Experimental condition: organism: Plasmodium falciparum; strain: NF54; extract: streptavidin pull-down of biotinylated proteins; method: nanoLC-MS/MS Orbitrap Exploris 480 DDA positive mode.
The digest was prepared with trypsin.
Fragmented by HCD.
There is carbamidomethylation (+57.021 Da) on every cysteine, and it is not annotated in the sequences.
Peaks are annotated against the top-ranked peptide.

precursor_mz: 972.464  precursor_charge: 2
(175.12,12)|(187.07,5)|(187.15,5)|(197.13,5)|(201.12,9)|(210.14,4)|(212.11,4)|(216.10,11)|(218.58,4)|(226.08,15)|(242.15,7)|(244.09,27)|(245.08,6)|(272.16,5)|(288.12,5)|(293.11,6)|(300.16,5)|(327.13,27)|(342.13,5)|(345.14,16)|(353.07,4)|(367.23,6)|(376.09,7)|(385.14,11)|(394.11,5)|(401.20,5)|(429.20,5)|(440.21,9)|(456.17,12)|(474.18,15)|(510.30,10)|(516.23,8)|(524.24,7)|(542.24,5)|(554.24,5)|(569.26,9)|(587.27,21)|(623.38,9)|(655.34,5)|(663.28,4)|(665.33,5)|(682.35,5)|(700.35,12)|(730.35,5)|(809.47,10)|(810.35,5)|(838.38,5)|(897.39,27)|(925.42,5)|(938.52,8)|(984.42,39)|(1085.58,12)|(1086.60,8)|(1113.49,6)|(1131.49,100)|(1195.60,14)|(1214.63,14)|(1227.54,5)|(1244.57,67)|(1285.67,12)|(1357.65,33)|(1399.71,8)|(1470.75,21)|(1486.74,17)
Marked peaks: 175.12: y1, 187.07: b2, 245.08: internal DE, 272.16: internal SAL, 288.12: a3, 385.14: b4-H2O, 401.20: internal ESAL, 456.17: b5-H2O, 474.18: b5, 569.26: b6-H2O, 587.27: b6, 663.28: y5, 682.35: b7-H2O, 700.35: b7, 810.35: y6, 897.39: y7, 984.42: y8, 1113.49: y9-H2O, 1131.49: y9, 1227.54: y10-NH3, 1244.57: y10, 1357.65: y11, 1470.75: y12
Hits:
#1 ADESALLIFSSFNMNER: 0.99
Modifications: none; Explained intensity: 55%; Cleavages seen: 10 of 16; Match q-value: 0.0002; Order not shown by the fragments: A1-D2, E3-A5, N13-E16
Further peaks fit a co-eluting peptide: NETLSNAEFESVLSYLK/2 at m/z 972.49, with 244.09: b2, 345.14: b3, 510.30: y4, 623.38: y5, 809.47: y7, 938.52: y8, 1214.63: y10, 1285.67: y11, 1399.71: y12, 1486.74: y13